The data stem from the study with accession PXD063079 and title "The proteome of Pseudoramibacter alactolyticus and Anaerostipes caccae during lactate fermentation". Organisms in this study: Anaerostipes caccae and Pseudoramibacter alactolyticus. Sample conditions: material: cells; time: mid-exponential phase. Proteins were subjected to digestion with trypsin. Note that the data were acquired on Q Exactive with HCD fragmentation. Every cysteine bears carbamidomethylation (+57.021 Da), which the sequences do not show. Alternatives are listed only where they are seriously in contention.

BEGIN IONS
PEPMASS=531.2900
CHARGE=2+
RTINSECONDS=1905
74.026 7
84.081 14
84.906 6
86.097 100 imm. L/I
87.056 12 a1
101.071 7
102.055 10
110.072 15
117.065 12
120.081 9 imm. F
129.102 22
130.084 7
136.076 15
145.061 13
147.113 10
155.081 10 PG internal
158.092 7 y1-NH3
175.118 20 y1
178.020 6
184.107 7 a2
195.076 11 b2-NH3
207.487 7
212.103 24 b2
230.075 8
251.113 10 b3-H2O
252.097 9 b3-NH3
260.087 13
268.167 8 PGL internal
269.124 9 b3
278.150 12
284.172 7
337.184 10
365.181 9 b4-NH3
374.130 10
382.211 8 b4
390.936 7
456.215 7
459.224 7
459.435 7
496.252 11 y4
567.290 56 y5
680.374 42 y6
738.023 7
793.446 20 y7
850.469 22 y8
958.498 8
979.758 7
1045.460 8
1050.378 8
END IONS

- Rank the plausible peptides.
  NPGLIASFSR, probability 99%

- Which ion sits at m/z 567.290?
  The peak at m/z 567.290 is the ion y5, which here means the last 5 residues (ASFSR), charge 1+.

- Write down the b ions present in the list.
  b2, b3 and b4.